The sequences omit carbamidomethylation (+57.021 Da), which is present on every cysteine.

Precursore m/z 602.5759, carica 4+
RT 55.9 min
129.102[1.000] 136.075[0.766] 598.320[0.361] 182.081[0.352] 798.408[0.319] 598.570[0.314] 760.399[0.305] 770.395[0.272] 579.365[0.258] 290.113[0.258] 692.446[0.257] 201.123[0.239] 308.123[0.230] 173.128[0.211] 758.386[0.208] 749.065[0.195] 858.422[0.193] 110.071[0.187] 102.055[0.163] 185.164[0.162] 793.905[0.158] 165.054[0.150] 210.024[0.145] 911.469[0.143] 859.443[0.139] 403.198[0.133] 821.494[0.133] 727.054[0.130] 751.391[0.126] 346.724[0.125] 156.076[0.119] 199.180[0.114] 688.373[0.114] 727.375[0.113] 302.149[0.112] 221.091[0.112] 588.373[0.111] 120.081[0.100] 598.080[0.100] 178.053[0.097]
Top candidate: KTDIKVVDRDSEEAEIIRKY 90%
PTMs: none | Chemical formula: C104H175N29O36 | Calculated mass: 2406.2755 Da | Bond coverage: 8 of 19 | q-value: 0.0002 | Measured neutral mass: 2406.274 Da | Residues whose order the peaks leave open: T2-D3, I4-K5, V6-E13, I17-K19
Fragment matches:
129.102[1.000][?] 136.075[0.766][imm(Y)] 598.320[0.361][p-NH3⁴⁺] 182.081[0.352][y1] 798.408[0.319][?] 598.570[0.314][p-NH3⁴⁺ 13C] 760.399[0.305][y19³⁺] 770.395[0.272][?] 579.365[0.258][y4] 290.113[0.258][?] 692.446[0.257][y5] 201.123[0.239][?] 308.123[0.230][?] 173.128[0.211][?] 758.386[0.208][b13²⁺] 749.065[0.195][?] 858.422[0.193][b15²⁺] 110.071[0.187][?] 102.055[0.163][imm(E)] 185.164[0.162][?] 793.905[0.158][b14²⁺] 165.054[0.150][?] 210.024[0.145][?] 911.469[0.143][y15²⁺] 859.443[0.139][?] 403.198[0.133][?] 821.494[0.133][y6] 727.054[0.130][?] 751.391[0.126][?] 346.724[0.125][y5²⁺] 156.076[0.119][?] 199.180[0.114][?] 688.373[0.114][y17³⁺] 727.375[0.113][?] 302.149[0.112][?] 221.091[0.112][?] 588.373[0.111][?] 120.081[0.100][?] 598.080[0.100][p-H2O⁴⁺] 178.053[0.097][?]

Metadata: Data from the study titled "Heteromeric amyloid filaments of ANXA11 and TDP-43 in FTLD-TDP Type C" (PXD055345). Species sampled: Homo sapiens. Experimental condition: material: prefrontal cortex, sarkosyl-insoluble filament extract; clinical group: FTLD-TDP type C; extract: sarkosyl-insoluble, chymotrypsin digest; fraction: 3. The protein sample was treated with chymotrypsin for digestion. Spectra were acquired by HCD fragmentation; the instrument was Q Exactive Plus.